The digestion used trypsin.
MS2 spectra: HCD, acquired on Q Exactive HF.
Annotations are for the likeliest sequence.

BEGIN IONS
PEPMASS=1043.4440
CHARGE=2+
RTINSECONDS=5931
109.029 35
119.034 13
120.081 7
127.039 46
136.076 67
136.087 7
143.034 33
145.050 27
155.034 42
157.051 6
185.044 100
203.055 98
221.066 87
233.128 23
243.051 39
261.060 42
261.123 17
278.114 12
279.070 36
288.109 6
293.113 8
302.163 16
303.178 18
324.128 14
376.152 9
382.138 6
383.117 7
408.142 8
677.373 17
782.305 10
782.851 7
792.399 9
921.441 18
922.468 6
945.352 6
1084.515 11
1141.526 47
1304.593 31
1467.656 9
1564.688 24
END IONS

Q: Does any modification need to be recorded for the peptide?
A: No, nothing to report.

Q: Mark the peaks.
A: {"y(3) +GAR": 303.178, "y(6) +FQV": 677.373, "y(7) +D": 792.399, "y(8) +E": 921.441, "y(9) +Y": 1084.515, "y(10) +G": 1141.526, "y(11) +Y": 1304.593, "y(12) +Y": 1467.656, "y(13)^2 +P": 782.851, "b(3) +GGY": 278.114, "b(7)": 782.305, "int DPY": 376.152, "int YED": 408.142, "imm. F": 120.081, "imm. Y": 136.076}

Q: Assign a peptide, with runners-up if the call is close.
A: GGYEDPYYGYEDFQVGAR (99%)

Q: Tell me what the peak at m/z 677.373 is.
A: The annotation at m/z 677.373 is y(6), which stands for the last 6 residues (FQVGAR), charge 1+.